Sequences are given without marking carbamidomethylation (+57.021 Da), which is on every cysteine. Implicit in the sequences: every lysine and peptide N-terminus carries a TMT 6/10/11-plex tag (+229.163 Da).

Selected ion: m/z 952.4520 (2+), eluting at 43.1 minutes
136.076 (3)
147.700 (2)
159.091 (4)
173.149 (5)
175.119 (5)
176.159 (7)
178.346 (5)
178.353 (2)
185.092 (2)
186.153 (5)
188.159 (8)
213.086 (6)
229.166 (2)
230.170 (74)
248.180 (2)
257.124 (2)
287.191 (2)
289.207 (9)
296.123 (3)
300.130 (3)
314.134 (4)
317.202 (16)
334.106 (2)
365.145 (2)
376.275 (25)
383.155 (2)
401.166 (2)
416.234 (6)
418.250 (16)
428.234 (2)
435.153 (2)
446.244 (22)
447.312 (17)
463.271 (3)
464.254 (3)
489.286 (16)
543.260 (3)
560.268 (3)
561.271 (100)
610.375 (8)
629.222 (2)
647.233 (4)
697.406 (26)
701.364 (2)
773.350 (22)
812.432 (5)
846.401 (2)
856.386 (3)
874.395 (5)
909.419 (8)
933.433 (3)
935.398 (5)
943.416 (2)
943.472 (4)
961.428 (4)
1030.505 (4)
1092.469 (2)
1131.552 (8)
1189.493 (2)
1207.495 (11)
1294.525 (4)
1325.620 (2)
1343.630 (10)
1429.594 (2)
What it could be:
- SEDPDTSMDSYAK, near certain
Modifications: only the fixed ones | Molecular formula: C74[13C]8H128N16[15N]2O31S | Calculated monoisotopic mass: 1902.8923 Da | Mass error: -1.5 ppm | Intensity explained: 80% | Backbone bonds with an ion: 11 of 12 | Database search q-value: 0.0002 | From protein: Carnitine O-palmitoyltransferase 1, liver isoform (CPT1A, P50416) | Position in protein: 429-441 | Observed mass: 1902.889 Da | Residues whose order the peaks leave open: P4-D5
Peak labels: 136.076 [Y immonium], 185.092 [int. DP-CO], 213.086 [int. DP], 230.170 [whole tag], 289.207 [a1], 296.123 [int. PDT-H2O], 314.134 [int. PDT], 317.202 [b1], 334.106 [int. SMD], 376.275 [y1], 401.166 [int. PDTS], 418.250 [a2], 428.234 [b2-H2O], 435.153 [int. DTSM], 446.244 [b2], 447.312 [y2], 543.260 [b3-H2O], 561.271 [b3], 610.375 [y3], 647.233 [int. PDTSMD], 697.406 [y4], 773.350 [b5], 812.432 [y5], 846.401 [a6], 856.386 [b6-H2O], 874.395 [b6], 933.433 [a7], 943.416 [b7-H2O], 943.472 [y6], 961.428 [b7], 1030.505 [y7], 1092.469 [b8], 1131.552 [y8], 1189.493 [b9-H2O], 1207.495 [b9], 1294.525 [b10], 1325.620 [y10-H2O], 1343.630 [y10]

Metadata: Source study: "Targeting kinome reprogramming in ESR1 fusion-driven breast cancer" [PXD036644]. The study covers Homo sapiens and Mus musculus. Cryo-pulverized tumors lysed in 8M urea, LysC/trypsin digested, TMT11 labelled, high-pH RP fractionated (96 to 25 fractions); Fe-NTA phosphopeptide enrichment; Easy-nLC 1200 with Orbitrap Fusion Lumos, HCD. Peptides were produced with trypsin as the protease. Method used for fragmentation: HCD.